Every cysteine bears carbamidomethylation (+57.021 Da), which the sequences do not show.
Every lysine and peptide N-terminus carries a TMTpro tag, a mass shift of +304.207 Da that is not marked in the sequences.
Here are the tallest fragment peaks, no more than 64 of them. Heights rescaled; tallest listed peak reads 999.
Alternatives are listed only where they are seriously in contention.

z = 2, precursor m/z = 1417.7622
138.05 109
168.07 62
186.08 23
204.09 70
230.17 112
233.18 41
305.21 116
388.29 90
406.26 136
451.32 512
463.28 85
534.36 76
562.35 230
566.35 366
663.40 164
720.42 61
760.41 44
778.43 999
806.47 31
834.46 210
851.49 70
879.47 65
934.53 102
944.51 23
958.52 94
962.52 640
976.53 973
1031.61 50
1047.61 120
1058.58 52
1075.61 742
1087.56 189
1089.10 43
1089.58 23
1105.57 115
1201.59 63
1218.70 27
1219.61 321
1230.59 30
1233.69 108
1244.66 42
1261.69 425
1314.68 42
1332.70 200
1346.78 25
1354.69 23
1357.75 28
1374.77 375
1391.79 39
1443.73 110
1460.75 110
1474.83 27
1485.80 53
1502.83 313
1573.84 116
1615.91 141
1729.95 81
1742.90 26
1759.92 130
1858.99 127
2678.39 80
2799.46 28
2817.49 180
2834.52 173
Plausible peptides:
1. TGVTGNQIWLQINEPTPN[Deamidated]DK: 0.99
Elemental formula: C113[13C]14H202N28[15N]4O40 | Theoretical neutral mass: 2833.5107 Da | Cleavages seen: 18 of 19 | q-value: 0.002 | Protein: Myomesin-1 (LOC103059929, A0A9F2WCQ1) | Measured neutral mass: 2833.510 Da | Stretches of unproven order: P17-N18
What each peak is: 305.21 (cleaved tag) | 406.26 (b1) | 451.32 (y1) | 463.28 (b2) | 534.36 (a3) | 562.35 (b3) | 566.35 (y2) | 663.40 (b4) | 720.42 (b5) | 760.41 (y4-18) | 778.43 (y4) | 806.47 (a6) | 834.46 (b6) | 879.47 (y5) | 934.53 (a7) | 944.51 (b7-18) | 958.52 (y6-18) | 962.52 (b7) | 976.53 (y6) | 1047.61 (a8) | 1058.58 (b8-17) | 1075.61 (b8) | 1087.56 (y7-18) | 1105.57 (y7) | 1201.59 (y8-18) | 1219.61 (y8) | 1233.69 (a9) | 1244.66 (b9-17) | 1261.69 (b9) | 1314.68 (y9-18) | 1332.70 (y9) | 1346.78 (a10) | 1357.75 (b10-17) | 1374.77 (b10) | 1443.73 (y10-17) | 1460.75 (y10) | 1474.83 (a11) | 1485.80 (b11-17) | 1502.83 (b11) | 1573.84 (y11) | 1615.91 (b12) | 1729.95 (b13) | 1742.90 (y12-17) | 1759.92 (y12) | 1858.99 (b14) | 2834.52 (prec)

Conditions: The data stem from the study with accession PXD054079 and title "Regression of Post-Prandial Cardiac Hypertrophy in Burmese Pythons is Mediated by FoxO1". Species of origin: Python bivittatus. The sample: material: heart ventricle tissue; mixed: pooled feeding timepoints (TMT multiplex). The proteins were cleaved with trypsin. MS/MS acquired on Q Exactive HF-X. Where isotope peaks gave a fragment's charge, it was converted to its singly charged m/z.